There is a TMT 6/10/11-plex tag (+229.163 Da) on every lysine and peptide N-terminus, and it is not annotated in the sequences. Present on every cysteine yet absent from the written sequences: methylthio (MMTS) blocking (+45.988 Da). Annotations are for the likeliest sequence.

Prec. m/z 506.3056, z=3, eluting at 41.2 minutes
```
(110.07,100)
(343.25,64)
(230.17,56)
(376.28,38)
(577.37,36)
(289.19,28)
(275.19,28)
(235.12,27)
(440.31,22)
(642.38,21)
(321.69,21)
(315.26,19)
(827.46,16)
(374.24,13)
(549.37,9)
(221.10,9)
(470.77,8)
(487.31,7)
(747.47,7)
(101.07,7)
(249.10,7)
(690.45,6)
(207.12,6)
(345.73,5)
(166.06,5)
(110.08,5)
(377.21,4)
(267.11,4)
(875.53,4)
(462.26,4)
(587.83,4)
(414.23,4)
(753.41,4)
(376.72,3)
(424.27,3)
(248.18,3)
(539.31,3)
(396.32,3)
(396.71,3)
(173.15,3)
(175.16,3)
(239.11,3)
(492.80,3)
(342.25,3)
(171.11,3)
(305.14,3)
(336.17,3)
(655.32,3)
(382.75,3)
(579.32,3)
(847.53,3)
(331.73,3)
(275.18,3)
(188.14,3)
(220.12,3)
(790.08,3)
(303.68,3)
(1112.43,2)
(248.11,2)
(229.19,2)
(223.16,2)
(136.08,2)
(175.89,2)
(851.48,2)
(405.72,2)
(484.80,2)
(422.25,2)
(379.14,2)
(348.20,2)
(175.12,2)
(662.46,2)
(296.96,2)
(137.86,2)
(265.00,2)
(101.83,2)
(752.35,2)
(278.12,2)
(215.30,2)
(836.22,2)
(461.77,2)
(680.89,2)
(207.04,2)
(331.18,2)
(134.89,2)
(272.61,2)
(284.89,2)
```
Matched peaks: 110.07 = imm H; 343.25 = b1; 230.17 = whole tag; 376.28 = y1; 577.37 = b3; 289.19 = b3²⁺; 235.12 = PH internal; 440.31 = b2; 642.38 = y3; 321.69 = y3²⁺; 315.26 = a1; 827.46 = y5; 374.24 = b5²⁺; 549.37 = a3; 470.77 = y6²⁺; 487.31 = y2-H2O; 747.47 = b5; 101.07 = imm Q; 249.10 = HE-H2O internal; 690.45 = b4; 207.12 = PH-CO internal; 345.73 = b4²⁺; 377.21 = y4-NH3²⁺; 267.11 = HE internal; 875.53 = b6; 462.26 = y6-NH3²⁺; 587.83 = y8²⁺; 414.23 = y5²⁺; 753.41 = y4-NH3; 376.72 = y4-H2O²⁺; 539.31 = y7²⁺; 239.11 = HE-CO internal; 171.11 = LG internal; 847.53 = a6; 405.72 = y5-NH3²⁺; 348.20 = PHL internal; 662.46 = a4; 461.77 = y6-H2O²⁺
Proposed sequence: LPHLGQHEK
ID confidence: firm, 99%
Elemental formula: C63[13C]8H115N17[15N]2O17
Calculated mass: 1515.8927 Da
Cleavages seen: 7 of 8
Protein match: Creatine kinase B-type (CKB, P00567)
Taxon: Oryctolagus cuniculus
Measured neutral mass: 1515.895 Da
Order not fixed by the main ion series: H7-E8

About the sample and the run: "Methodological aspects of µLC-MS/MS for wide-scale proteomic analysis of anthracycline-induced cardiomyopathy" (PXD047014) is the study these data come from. In terms of species, the sample is from Oryctolagus cuniculus. Experimental condition: strain: New Zealand White; material: left ventricular myocardium; tmt channels: daunorubicin-treated and saline control, 3 animals each. Digested with trypsin. Fragmentation by HCD; spectra measured on Q Exactive.